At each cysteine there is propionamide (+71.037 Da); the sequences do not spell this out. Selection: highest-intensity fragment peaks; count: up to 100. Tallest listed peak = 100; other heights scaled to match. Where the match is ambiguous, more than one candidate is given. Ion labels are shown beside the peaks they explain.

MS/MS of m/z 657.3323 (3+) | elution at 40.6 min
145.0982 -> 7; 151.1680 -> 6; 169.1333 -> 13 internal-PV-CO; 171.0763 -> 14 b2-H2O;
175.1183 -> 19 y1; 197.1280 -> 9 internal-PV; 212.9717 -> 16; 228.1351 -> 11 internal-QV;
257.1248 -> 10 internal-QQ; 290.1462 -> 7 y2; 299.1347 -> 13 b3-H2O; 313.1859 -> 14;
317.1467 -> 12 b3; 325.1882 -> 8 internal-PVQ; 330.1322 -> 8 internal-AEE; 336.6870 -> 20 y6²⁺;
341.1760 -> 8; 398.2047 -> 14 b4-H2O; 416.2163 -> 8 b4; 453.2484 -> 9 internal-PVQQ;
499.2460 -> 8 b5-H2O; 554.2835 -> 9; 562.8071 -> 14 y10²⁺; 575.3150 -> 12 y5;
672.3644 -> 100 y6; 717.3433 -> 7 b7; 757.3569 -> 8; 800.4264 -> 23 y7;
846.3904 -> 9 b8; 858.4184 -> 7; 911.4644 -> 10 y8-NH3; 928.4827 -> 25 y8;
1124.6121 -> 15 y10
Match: STQVTAEEPVQQPSVVDR [99%]
PTMs: none
Theoretical neutral mass: 1968.9752 Da
Mass error: -0.1 ppm
Cleavages seen: 10 of 17
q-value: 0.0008

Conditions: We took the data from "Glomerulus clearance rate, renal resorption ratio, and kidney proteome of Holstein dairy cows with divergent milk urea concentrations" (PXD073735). Origin (species): Bos taurus. Sample details: strain: German Holstein; material: kidney cortex and medulla; medium: total mixed ration, 15% crude protein. The proteins underwent trypsin digestion. MS used: Q Exactive HF.